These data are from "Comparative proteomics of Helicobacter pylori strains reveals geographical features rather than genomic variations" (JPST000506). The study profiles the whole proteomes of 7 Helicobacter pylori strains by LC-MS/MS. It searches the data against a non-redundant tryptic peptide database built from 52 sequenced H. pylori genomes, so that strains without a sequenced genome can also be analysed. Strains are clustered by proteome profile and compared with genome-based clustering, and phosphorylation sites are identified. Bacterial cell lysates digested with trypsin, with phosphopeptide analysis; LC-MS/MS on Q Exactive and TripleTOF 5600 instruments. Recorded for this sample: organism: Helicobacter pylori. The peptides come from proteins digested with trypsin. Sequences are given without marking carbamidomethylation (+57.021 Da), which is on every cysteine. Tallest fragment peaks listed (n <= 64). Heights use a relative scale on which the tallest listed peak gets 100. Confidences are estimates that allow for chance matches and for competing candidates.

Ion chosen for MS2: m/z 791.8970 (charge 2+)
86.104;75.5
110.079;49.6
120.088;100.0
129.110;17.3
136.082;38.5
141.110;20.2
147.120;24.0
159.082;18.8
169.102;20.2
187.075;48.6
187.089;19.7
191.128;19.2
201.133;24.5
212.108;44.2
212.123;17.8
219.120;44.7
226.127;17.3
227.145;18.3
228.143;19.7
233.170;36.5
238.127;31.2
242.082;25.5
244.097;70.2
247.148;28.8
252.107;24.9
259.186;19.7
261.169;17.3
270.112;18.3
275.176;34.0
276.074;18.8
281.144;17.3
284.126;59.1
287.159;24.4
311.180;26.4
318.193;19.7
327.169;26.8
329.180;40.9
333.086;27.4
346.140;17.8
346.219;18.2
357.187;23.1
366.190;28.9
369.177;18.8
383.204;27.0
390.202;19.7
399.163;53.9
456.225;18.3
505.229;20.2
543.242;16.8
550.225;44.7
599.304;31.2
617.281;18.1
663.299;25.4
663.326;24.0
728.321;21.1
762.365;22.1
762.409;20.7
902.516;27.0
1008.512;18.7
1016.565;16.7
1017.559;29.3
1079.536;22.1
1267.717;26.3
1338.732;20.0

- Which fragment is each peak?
  147.120 is y_1 | 275.176 is y_3 | 390.202 is y_4 | 550.225 is y_5 | 663.326 is y_6 | 762.365 is y_7 | 1008.512 is y_9 | 1079.536 is y_10 | 187.075 is b_2 | 244.097 is b_3 | 357.187 is b_4 | 201.133 is y_2-NH3 | 902.516 is b_9-H2O | 159.082 is a_2

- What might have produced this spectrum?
  GEGLFAFVVLCDGAK
Assignment confidence: almost certain

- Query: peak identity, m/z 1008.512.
  The peak at m/z 1008.512 is y_9: the last 9 residues (FVVLCDGAK), charge 1+.